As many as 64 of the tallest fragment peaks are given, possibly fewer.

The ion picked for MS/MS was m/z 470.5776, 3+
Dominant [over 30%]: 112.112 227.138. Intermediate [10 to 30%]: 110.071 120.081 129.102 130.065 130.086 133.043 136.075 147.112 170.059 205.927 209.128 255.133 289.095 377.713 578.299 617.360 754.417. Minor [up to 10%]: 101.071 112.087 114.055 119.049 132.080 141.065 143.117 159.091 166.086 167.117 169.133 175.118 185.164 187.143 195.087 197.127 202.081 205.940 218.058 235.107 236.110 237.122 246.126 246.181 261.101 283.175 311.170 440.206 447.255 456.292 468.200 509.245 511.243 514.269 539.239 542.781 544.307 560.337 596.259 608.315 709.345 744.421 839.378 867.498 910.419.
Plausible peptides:
  [Delta:H(2)C(2)]-DLAGC[Carbamidomethyl]IHGLSNVK - moderate
Interpreted peaks: 110.071 is H immonium | 114.055 is a1 | 129.102 is y1-H2O | 130.086 is y1-NH3 | 133.043 is C(cam) immonium | 147.112 is y1 | 195.087 is int HG | 202.081 is int SN | 218.058 is int GC[Carbamidomethyl] | 227.138 is a2 | 237.122 is b2-H2O | 246.181 is y2 | 255.133 is b2 | 289.095 is int AGC[Carbamidomethyl] | 377.713 is y7(2+) | 447.255 is y4 | 468.200 is int GC[Carbamidomethyl]IH | 514.269 is y9(2+) | 542.781 is y10(2+) | 560.337 is y5 | 578.299 is y11(2+) | 617.360 is y6 | 754.417 is y7 | 867.498 is y8

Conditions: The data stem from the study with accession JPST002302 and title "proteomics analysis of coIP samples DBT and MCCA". The biological source of the sample is Mus musculus. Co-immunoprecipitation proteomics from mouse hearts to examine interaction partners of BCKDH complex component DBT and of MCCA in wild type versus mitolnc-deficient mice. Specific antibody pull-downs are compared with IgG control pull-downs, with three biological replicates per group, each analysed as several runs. enzyme=trypsin. MS2 spectra: HCD, acquired on Q Exactive.